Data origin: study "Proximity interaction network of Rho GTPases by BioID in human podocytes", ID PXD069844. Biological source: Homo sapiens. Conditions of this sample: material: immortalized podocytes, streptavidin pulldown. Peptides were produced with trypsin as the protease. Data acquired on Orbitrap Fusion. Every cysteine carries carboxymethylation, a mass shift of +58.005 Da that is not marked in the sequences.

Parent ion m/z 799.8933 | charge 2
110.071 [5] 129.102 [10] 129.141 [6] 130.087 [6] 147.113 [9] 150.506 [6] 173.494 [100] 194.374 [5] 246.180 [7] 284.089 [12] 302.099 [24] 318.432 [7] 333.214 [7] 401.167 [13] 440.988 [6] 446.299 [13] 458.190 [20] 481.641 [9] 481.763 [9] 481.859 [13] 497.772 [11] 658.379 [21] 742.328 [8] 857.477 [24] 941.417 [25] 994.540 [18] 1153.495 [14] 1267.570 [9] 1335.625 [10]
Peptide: [+27.9949]-GSEVGFHGAAPDISVK
ID confidence: 85%
Modified residues: formylation on the N-terminus
Calculated monoisotopic mass: 1597.7736 Da
Mass error: -1.0 ppm
Share of listed intensity explained: 56%
Protein: Neuroblast differentiation-associated protein AHNAK (AHNAK, Q09666)
Protein's organism: Homo sapiens
Measured neutral mass: 1597.772 Da
Order not shown by the fragments: G1-E3, G8-A10, P11-D12
Interpreted peaks: imm. H (110.071) | y1-H2O (129.102) | y1-NH3 (130.087) | y1 (147.113) | y2 (246.180) | b3-H2O (284.089) | b3 (302.099) | y3 (333.214) | b4 (401.167) | y4 (446.299) | b5 (458.190) | y10^2 (497.772) | y6 (658.379) | y9 (857.477) | b10 (941.417) | y10 (994.540) | b12 (1153.495)